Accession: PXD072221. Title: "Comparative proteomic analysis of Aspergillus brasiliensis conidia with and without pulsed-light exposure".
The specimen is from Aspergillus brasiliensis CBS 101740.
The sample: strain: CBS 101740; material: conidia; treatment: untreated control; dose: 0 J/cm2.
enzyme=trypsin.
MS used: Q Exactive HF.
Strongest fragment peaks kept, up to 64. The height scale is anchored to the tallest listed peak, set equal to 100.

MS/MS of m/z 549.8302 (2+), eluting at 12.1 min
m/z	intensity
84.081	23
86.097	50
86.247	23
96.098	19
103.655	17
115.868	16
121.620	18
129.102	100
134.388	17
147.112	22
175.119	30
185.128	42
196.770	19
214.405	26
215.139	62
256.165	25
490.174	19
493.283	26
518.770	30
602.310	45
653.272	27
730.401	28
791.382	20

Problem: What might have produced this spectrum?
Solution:
- LAALKPGETAK: 0.99

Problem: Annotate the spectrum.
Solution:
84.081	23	Imm-K-NH3
86.097	50	Imm-L/I
86.247	23	unassigned
96.098	19	unassigned
103.655	17	unassigned
115.868	16	unassigned
121.620	18	unassigned
129.102	100	y(1)-H2O
134.388	17	unassigned
147.112	22	y(1)
175.119	30	unassigned
185.128	42	b(2)
196.770	19	unassigned
214.405	26	unassigned
215.139	62	unassigned
256.165	25	b(3)
490.174	19	unassigned
493.283	26	y(10)²⁺
518.770	30	unassigned
602.310	45	y(6)
653.272	27	unassigned
730.401	28	y(7)
791.382	20	unassigned

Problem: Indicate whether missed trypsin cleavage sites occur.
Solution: Count: 0.

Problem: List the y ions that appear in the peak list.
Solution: y1, y6, y7 and y10.

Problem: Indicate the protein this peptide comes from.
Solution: FAD-binding PCMH-type domain-containing protein (ASPBRDRAFT_72631, A0A1L9URC6), residues 424 to 434.

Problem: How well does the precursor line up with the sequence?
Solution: Theory gives m/z 549.8295; the error is then +1.3 ppm.